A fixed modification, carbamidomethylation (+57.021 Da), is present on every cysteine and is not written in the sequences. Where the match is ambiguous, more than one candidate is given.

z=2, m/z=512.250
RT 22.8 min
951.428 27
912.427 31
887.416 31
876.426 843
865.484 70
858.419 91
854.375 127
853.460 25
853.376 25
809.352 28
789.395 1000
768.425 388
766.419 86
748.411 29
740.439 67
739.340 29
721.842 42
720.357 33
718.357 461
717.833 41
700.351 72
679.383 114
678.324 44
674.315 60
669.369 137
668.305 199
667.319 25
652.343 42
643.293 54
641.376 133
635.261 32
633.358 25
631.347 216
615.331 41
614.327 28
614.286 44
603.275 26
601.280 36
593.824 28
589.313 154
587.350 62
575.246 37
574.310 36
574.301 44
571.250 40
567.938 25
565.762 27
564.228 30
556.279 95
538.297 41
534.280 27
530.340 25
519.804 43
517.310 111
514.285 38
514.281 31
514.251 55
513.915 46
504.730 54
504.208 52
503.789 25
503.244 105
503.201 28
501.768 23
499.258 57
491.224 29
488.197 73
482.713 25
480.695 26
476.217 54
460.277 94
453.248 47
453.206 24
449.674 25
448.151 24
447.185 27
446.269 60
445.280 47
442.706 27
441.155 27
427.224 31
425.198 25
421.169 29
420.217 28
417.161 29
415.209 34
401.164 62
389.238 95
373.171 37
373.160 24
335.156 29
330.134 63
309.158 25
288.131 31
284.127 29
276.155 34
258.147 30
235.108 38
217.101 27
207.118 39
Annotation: 276.16 y2; 389.24 y3; 460.28 y4; 589.31 y5; 718.36 y6; 789.40 y7; 876.43 y8; 235.11 b2; 564.23 b5; 635.26 b6; 258.15 y2-H2O; 700.35 y6-H2O; 858.42 y8-H2O; 217.10 b2-H2O; 288.13 b3-H2O; 503.24 parent-H2O++; 401.16 int. AEEA; 417.16 int. SAEE
Ranking:
1. FSAEEALEK 0.99
Modified residues: none
Theoretical neutral mass: 1022.4920 Da
Bonds covered: 7 of 8
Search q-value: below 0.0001
Measured neutral mass: 1022.485 Da
Order taken from the database: E8-K9

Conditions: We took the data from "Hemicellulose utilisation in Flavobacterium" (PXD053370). The sample material stems from Flavobacterium sp. F52. Experimental condition: strain: DSM2064 (UW101); material: whole cells; medium: minimal A medium with glucose. Proteins were digested with trypsin. Measurements were performed with Orbitrap Fusion as the instrument.